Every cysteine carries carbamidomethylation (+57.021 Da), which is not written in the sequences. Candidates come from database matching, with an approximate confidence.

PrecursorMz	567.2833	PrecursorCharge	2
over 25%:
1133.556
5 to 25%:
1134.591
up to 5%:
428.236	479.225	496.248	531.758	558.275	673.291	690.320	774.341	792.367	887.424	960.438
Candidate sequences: {"AASLTEDRDR": "90%"}
Monoisotopic mass: 1132.5473 Da
Error: +4.2 ppm
Bond coverage: 3 of 9
Protein: Eukaryotic translation initiation factor 4 gamma 1 (EIF4G1, Q04637)
Position in protein: 1207-1216
Protein's organism: Homo sapiens
Neutral mass: 1132.552 Da
Residues whose order the peaks leave open: S3-T5, E6-R10
Fragment ions: 428.236 = y3-H2O, 496.248 = y8^2+, 531.758 = y9^2+, 558.275 = parent-H2O^2+, 673.291 = y5-NH3, 690.320 = y5, 774.341 = y6-NH3, 887.424 = y7-NH3, 1133.556 = parent

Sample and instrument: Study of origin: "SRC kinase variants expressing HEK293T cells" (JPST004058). Taxonomy: Homo sapiens. Recorded for this sample: strain: HEK293T; material: cell lysate; extract: TiO2 phosphopeptide enrichment; genotype: GFP only (control). Protein digestion was performed with trypsin.